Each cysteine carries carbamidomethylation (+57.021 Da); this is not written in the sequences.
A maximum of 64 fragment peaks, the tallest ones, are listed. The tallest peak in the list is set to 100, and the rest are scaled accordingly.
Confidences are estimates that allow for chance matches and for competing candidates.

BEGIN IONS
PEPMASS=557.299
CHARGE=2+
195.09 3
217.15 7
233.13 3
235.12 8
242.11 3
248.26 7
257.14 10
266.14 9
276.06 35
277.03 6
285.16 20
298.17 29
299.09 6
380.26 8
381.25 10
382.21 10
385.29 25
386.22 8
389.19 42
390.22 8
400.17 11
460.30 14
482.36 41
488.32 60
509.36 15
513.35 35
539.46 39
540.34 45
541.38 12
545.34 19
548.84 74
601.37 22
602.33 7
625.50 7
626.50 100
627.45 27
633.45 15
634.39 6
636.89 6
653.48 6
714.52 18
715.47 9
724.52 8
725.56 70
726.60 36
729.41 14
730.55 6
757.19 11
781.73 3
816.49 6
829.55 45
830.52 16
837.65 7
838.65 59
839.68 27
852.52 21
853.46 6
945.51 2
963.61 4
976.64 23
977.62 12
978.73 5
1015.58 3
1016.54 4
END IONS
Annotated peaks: y2 +FK(+4) = 298.17 | y3 +S = 385.29 | y4 +Q = 513.35 | y4++ = 257.14 | y5 +L = 626.50 | y6 +V = 725.56 | y7 +L = 838.65 | b2 +DC = 276.06 | b3 +L = 389.19 | b4 +V = 488.32 | b5 +L = 601.37 | b6 +Q = 729.41 | b7 +S = 816.49 | b8 +F = 963.61 | b8-H2O = 945.51 | a4 = 460.30 | y3 M+1 = 386.22 | b3 M+1 = 390.22 | b5 M+1 = 602.33 | y5 M+1 = 627.45 | y6 M+1 = 726.60 | b6 M+1 = 730.55 | y7 M+1 = 839.68
Proposed peptides:
  DCLVLQSFK(+4) 99%
PTMs: a SILAC label on K9; Chemical formula: C49H76[2H]4N12O15S; Theoretical neutral mass: 1112.5838 Da; Observed mass: 1112.583 Da; Residues whose order the peaks leave open: D1-C2

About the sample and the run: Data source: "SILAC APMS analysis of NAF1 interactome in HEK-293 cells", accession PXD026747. Source organism: Homo sapiens. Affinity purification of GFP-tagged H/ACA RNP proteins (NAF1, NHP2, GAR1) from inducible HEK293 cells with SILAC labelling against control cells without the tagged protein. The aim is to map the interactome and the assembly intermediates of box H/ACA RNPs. Sample details: strain: Flp-In T-REx 293; material: cells; time: 3 h induction. The protease here was trypsin. Acquisition instrument: LTQ Orbitrap Elite. MS2 resolution: low (0.5 m/z tolerance).